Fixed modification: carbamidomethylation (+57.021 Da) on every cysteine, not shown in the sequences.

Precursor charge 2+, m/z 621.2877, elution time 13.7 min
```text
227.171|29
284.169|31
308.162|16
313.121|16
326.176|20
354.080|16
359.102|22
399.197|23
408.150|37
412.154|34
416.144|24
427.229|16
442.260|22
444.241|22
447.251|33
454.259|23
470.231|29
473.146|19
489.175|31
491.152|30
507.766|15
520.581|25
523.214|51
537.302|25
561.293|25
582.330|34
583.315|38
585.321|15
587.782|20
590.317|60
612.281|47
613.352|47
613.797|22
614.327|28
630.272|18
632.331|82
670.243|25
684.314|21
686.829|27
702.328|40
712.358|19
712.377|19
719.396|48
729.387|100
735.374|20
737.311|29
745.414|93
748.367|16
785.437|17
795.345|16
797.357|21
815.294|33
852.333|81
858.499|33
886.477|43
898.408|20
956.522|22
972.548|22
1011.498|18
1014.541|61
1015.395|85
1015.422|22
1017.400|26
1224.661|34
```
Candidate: LLYDDVTCDK
Probability: 90%
Other candidates: none in contention
Calculated monoisotopic mass: 1240.5646 Da
Intensity explained: 16%
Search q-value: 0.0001
Observed mass: 1240.561 Da
Residues the ladder does not order: D5-V6, T7-K10
Assignments: b2 = 227.171 | y4 = 523.214 | parent-H2O^2 = 612.281 | y6 = 737.311 | y7 = 852.333 | y8 = 1015.395

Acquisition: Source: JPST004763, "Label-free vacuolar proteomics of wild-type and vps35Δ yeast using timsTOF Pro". Taxon: Saccharomyces cerevisiae. Vacuoles were isolated from wild-type and vps35 deletion Saccharomyces cerevisiae grown to stationary phase and analysed by label-free proteomics. The aim was to identify retromer cargoes that accumulate in vacuoles when the retromer subunit Vps35 is missing. Sample details: strain: BY4741; material: isolated vacuoles; genotype: vps35 deletion; time: stationary phase. Proteolytic enzyme: trypsin. Run on timsTOF Pro.